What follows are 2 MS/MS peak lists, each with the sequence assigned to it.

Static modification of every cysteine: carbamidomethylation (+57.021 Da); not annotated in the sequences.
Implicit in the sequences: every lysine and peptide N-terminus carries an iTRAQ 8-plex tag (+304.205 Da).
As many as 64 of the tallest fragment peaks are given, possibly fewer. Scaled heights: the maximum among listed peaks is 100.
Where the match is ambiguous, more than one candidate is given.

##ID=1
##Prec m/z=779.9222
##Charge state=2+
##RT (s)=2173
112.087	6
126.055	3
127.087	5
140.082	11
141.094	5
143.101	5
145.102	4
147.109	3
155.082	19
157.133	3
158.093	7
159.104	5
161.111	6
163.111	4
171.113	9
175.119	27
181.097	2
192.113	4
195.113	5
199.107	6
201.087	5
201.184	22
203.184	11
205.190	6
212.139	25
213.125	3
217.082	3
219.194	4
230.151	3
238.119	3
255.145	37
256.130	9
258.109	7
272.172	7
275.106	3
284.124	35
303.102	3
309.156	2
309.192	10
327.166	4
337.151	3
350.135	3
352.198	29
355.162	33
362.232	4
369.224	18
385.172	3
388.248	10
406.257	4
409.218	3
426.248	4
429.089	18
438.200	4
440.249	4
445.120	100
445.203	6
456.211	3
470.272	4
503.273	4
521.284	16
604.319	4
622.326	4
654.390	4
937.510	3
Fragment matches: y1 = 175.119, y2 = 272.172, y3 = 369.224, y4 = 470.272, y6 = 654.390, y9 = 937.510, b1 = 406.257, b2 = 521.284, y1-NH3 = 158.093, y2-NH3 = 255.145, y3-NH3 = 352.198, b2-H2O = 503.273, b3-H2O = 604.319, internal TPG-H2O = 238.119, internal TPG = 256.130, internal GEA = 258.109, internal PGE = 284.124, internal PGEA = 355.162, internal TPGE = 385.172, immonium R-NH3 = 112.087
Plausible peptides:
  TDTPGEAITPPR: 0.99

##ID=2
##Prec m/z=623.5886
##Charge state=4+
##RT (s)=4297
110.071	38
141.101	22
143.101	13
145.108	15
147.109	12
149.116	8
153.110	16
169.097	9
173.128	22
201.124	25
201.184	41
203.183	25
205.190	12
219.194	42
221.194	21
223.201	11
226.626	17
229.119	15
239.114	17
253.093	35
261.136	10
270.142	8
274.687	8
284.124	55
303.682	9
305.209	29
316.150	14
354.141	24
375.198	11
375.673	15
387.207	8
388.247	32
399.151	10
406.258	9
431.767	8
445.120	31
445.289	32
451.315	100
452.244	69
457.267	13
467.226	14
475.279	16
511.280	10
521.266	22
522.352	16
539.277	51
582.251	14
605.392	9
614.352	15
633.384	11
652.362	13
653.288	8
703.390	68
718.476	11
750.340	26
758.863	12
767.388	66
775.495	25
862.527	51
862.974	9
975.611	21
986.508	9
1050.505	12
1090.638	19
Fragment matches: y1 = 451.315, y2 = 522.352, y3 = 605.392, y4 = 718.476, y5 = 775.495, y5^2 = 388.247, y6 = 862.527, y6^2 = 431.767, y7 = 975.611, y8 = 1090.638, y9^2 = 614.352, y14^2 = 862.974, b1 = 452.244, b2 = 539.277, b3 = 652.362, b4 = 767.388, b7 = 1050.505, b11^2 = 758.863, b2-CH4SO = 475.279, b2-H2O = 521.266, b4-CH4SO = 703.390, b7-CH4SO = 986.508, a2 = 511.280, internal PA-CO = 141.101, internal PA = 169.097, internal SL-CO = 173.128, internal SL = 201.124, internal LD = 229.119, internal TH = 239.114, internal HD = 253.093, internal DPA = 284.124, internal SLD = 316.150, internal THD = 354.141, internal DPAD = 399.151, internal DLTH = 467.226, immonium H = 110.071, whole tag = 305.209
Plausible peptides:
  M[Oxidation]SLDPADLTHDISGLT[Dehydrated]AK: 0.90

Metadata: Species: Rattus rattus. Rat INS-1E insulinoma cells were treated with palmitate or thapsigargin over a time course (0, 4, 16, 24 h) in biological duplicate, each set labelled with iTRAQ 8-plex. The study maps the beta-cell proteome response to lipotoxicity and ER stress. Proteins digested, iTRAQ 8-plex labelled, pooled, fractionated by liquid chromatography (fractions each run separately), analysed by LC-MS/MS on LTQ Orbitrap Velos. Digest: trypsin. The instrument was LTQ Orbitrap Velos, and the fragmentation method was HCD.